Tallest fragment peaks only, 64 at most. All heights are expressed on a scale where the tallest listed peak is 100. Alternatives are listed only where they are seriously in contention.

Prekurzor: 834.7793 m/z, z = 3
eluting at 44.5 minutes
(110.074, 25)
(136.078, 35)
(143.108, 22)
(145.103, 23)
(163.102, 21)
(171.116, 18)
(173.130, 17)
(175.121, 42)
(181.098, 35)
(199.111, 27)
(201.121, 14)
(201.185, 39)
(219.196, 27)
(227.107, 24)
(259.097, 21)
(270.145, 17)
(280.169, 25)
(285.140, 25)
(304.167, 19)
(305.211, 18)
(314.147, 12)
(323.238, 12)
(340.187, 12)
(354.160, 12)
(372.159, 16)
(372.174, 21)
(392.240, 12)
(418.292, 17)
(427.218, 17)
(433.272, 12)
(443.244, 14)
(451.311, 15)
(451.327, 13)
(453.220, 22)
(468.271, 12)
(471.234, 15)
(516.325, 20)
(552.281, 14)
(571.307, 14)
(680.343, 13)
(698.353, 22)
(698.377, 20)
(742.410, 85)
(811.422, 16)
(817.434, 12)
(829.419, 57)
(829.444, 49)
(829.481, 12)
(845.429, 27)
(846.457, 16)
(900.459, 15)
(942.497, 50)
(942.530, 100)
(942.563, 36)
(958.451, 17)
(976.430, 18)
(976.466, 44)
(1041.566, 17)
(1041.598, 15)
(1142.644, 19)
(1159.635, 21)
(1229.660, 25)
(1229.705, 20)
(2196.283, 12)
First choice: FHSVVQFMPTVSTVLSPEIVER
P(correct): 99%
Chemical formula: C114H180N28O33S | Monoisotopic mass: 2501.2988 Da | Error: +6.9 ppm | Matched intensity: 41% | Backbone bonds with an ion: 13 of 21 | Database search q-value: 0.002 | Measured neutral mass: 2501.316 Da | Order not fixed by the main ion series: F1-S3, V5-Q6, P9-V11, P17-V20
Annotation: y1 +R (175.121), y2 +E (304.167), y6 (742.410), y7 +S (829.444), y8 +L (942.530), y9 +V (1041.598), y10 +T (1142.644), y11 +S (1229.660), b3 +FHS (372.159), b4 +V (471.234), b6 +VQ (698.353), b7 +F (845.429), b8 +M (976.466), y7-H2O (811.422), b3-H2O (354.160), b4-H2O (453.220), b6-H2O (680.343), b8-H2O (958.451), a7 (817.434), int PEI (340.187), int LSPE (427.218), imm H (110.074)

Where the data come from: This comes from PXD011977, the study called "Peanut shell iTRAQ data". The biological source of the sample is Arachis hypogaea. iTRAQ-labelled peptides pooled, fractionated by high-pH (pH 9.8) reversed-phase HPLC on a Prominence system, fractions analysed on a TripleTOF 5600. Sample conditions: run type: fraction series; material: shell; extract: high-pH reversed-phase peptide fraction; itraq channels: mixed treatment conditions. Proteins were subjected to digestion with trypsin. Measured on TripleTOF 5600.